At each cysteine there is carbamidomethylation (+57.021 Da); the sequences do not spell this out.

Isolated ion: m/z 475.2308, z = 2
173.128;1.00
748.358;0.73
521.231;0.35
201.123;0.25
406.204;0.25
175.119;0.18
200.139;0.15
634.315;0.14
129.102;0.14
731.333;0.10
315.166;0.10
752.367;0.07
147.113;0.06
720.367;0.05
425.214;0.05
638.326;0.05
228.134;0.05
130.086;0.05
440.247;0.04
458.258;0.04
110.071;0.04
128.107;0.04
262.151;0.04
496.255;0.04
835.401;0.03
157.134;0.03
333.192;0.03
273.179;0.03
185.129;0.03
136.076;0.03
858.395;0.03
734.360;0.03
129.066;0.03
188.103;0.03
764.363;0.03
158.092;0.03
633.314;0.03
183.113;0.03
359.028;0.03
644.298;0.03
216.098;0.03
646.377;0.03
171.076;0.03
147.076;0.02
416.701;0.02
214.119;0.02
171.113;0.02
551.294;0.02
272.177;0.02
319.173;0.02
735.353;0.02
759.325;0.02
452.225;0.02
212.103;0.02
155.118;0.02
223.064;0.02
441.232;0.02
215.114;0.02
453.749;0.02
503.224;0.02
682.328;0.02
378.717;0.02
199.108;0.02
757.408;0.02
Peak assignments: y1-H2O 129.102 | y1 147.113 | y1-NH3 130.086 | H immonium 110.071 | y3 496.255 | y6 835.401 | y2 333.192 | Y immonium 136.076 | y5 734.360 | a2 188.103 | y4 633.314 | b2 216.098
Rank 1: NTTHYWK - 90%
Elemental formula: C44H60N12O12; Calculated monoisotopic mass: 948.4454 Da; Precursor mass error: +1.8 ppm; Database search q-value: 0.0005; From protein: Glycoside hydrolase family 15 protein (A0A0F7SX13); Precursor neutral mass: 948.447 Da; Residues whose order the peaks leave open: none

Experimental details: The material is from Phaffia rhodozyma. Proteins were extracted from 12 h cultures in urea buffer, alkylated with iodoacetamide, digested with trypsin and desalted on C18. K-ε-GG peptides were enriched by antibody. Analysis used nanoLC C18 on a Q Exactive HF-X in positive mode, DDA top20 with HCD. Recorded for this sample: strain: CBS 6938; material: cells; time: 12 h culture; extract: K-ε-GG ubiquitin remnant peptide enrichment. The digesting enzyme was trypsin. How were the spectra acquired? On Q Exactive HF-X, using HCD.